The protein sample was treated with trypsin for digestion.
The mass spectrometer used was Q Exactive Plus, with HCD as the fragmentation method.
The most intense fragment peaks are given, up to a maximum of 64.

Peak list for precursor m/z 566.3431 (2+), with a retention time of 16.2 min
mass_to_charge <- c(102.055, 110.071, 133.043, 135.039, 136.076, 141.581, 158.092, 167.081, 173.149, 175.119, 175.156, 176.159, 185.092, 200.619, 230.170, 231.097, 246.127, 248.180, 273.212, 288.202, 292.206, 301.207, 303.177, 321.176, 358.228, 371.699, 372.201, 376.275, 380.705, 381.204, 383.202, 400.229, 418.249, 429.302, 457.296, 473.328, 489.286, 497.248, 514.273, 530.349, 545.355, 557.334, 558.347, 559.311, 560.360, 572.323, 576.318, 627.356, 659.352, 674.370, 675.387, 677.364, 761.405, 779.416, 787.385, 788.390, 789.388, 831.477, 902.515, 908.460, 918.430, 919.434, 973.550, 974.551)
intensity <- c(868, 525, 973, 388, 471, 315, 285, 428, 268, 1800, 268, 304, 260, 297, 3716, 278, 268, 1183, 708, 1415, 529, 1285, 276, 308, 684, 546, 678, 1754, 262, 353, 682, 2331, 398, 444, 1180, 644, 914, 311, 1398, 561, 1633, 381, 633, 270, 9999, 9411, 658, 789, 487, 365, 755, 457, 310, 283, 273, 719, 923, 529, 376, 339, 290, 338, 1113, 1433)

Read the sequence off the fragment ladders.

Since the precursor at m/z 566.3431 has charge 2+, its neutral mass is 1130.672 Da.

Stepping through the y ions from the C-terminus, beginning from water plus a proton (19.018):
y1 376.275: +357.257 = K(+229.16)
y3 560.360: +184.085 = maybe P + S; order not shown
y4 675.387: +115.027 = D
y(n) 831.477: +156.090 = maybe R, or G + V; order not shown
Beyond the last y ion, up to the whole peptide (MH+): 300.20 = A with the terminal +229.16

Series: b; read from: N-terminus; start: a proton (1.007):
b1 301.207: +300.200 = A with the terminal +229.16
b2 358.228: +57.021 = G
b3 457.296: +99.068 = V
b4 572.323: +115.027 = D
From the final b ion to the whole peptide (MH+ minus water): 541.35 = an unread stretch

Together the steps give (tmt)-AGVD[184.085 Da]K(tmt), with each open stretch written as its mass.

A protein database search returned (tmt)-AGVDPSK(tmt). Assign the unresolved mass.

184.085: PS, 184.085 by calculation
Total: 1130.670 Da calculated, 1130.672 Da from the precursor.

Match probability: 0.95
Interpreted peaks:
167.081	int. PS-18
185.092	int. PS
230.170	tag ion
273.212	a1
301.207	b1
358.228	b2
376.275	y1
429.302	a3
457.296	b3
557.334	p-18^2+
560.360	y3
572.323	b4
675.387	y4
831.477	y6